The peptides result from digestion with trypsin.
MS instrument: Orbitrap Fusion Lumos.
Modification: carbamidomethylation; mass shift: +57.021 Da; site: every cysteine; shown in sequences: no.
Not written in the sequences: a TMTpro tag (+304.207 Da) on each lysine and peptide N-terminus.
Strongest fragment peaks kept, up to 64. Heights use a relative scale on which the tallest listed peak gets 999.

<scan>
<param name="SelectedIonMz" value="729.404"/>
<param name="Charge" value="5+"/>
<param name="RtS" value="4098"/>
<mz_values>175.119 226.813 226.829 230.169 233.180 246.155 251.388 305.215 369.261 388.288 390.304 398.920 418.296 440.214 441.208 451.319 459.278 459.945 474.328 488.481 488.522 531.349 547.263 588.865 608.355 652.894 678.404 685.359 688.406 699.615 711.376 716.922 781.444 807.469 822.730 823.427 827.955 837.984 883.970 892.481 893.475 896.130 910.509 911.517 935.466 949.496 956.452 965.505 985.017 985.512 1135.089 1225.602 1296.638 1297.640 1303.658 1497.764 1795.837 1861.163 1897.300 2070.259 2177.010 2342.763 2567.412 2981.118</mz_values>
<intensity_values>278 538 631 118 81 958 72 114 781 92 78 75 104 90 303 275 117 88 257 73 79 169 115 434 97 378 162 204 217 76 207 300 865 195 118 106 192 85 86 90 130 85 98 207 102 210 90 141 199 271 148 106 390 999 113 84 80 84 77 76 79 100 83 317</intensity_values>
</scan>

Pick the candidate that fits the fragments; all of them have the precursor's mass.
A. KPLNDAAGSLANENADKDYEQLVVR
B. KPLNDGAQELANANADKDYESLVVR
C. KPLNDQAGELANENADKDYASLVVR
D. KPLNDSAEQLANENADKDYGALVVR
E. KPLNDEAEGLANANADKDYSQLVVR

Option C: KPLNDQAGELANENADKDYASLVVR.

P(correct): 99%
Interpreted peaks: 175.119 is y1 | 807.469 is y7 | 827.955 is y12(2+) | 892.481 is y13(2+) | 949.496 is y14(2+) | 985.017 is y15(2+) | 369.261 is b1(2+) | 474.328 is b3(2+) | 531.349 is b4(2+) | 588.865 is b5(2+) | 652.894 is b6(2+) | 688.406 is b7(2+) | 716.922 is b8(2+) | 781.444 is b9(2+) | 837.984 is b10(2+) | 883.970 is y13-NH3(2+) | 440.214 is int(PLND) | 305.215 is whole tag | 985.512 is y15(2+) iso1